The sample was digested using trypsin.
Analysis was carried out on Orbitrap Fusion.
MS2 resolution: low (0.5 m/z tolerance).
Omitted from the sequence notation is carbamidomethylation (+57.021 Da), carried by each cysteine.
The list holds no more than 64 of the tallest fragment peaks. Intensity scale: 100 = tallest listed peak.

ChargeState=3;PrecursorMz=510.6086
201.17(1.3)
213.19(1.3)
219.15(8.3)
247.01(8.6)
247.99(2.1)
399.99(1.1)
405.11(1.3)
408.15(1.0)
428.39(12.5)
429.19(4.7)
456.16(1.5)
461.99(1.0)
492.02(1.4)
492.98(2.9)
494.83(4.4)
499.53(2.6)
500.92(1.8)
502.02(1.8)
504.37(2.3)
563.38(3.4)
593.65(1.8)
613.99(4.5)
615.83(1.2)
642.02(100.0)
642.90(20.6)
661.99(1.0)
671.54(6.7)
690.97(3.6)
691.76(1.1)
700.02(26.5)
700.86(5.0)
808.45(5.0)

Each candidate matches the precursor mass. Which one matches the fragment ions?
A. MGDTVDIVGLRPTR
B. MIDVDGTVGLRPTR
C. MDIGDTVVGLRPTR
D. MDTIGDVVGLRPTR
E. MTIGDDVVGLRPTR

A
Number of matched b and y ions: 9 for A, 4 for B, 5 for C, 4 for D and 3 for E.

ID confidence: 0.99
Peaks accounted for:
y10 2+ 563.38
y11 2+ 613.99
y12 2+ 671.54
y13 2+ 700.02
b5 504.37
y13-H2O 2+ 690.97